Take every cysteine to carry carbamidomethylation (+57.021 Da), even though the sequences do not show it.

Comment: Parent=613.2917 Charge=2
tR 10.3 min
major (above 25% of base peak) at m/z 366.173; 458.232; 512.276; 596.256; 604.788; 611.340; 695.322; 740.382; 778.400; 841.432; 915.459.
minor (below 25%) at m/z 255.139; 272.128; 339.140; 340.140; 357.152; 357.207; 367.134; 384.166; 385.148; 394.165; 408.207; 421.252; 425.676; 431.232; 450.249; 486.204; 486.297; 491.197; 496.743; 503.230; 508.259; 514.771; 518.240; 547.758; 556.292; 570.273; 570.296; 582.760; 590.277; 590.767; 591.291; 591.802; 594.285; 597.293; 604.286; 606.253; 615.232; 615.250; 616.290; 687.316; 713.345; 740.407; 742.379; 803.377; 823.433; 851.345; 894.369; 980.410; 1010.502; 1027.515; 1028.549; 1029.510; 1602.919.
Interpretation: N[-17.0265]TWTEVHEVK (favoured)
Neutral mass: 1224.569 Da
Annotation: 512.276 -> y4+, 611.340 -> y5+, 740.382 -> y6+, 841.432 -> y7+, 1027.515 -> y8+, 385.148 -> b3+, 486.204 -> b4+, 615.232 -> b5+, 851.345 -> b7+, 980.410 -> b8+, 357.207 -> y3-H2O+, 823.433 -> y7-H2O+, 1010.502 -> y8-NH3+, 367.134 -> b3-H2O+, 357.152 -> a3+, 604.286 -> prec-H2O++, 604.788 -> prec-NH3++, 366.173 -> internal EVH

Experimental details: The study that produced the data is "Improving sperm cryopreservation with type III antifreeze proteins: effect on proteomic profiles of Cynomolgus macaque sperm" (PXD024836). The proteins were cleaved with trypsin. Instrument for these spectra: timsTOF Pro.